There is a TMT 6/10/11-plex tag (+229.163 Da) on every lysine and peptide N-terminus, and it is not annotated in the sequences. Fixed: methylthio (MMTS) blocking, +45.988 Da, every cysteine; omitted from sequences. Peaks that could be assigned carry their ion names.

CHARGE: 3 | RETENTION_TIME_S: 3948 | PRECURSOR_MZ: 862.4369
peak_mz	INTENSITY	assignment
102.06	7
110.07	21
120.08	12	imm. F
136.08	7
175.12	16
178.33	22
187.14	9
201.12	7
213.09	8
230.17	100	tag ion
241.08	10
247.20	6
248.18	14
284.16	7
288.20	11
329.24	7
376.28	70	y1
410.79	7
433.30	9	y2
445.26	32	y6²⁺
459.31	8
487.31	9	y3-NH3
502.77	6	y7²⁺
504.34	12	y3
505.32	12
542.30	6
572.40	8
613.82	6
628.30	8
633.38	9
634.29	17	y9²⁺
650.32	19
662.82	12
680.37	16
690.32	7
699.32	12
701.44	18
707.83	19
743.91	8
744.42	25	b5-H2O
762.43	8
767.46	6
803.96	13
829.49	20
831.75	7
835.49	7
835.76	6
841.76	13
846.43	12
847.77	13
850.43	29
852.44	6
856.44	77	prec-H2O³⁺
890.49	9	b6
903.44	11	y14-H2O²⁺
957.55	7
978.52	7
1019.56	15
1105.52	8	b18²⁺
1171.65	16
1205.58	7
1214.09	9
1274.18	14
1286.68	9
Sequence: GINFTQLSIDNCDRNDAGK (high)
Error: +4.2 ppm
Matched intensity: 42%
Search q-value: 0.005
Protein's organism: Mus musculus
Neutral mass: 2584.289 Da
Order taken from the database: G1-Q6, L7-D10, N11-C12, R14-D16

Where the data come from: The sample was sourced from Mus musculus. Tissue proteins extracted, trypsin digested, TMT 10-plex labeled and pooled; acetyl-lysine immunoaffinity enrichment, then TiO2 phosphopeptide enrichment of flow-through; 2D nanoLC-MS/MS on Dionex UltiMate 3000 with Orbitrap Fusion Lumos, MS2 quantification. Conditions of this sample: strain: C57BL/6J; material: quadriceps muscle; extract: TiO2 phosphopeptide enrichment (acetyl-lysine flow-through); sex: male; mixed groups: young, aged, aged + Corylin, pooled reference. Digestion enzyme: trypsin. Spectra from Orbitrap Fusion Lumos.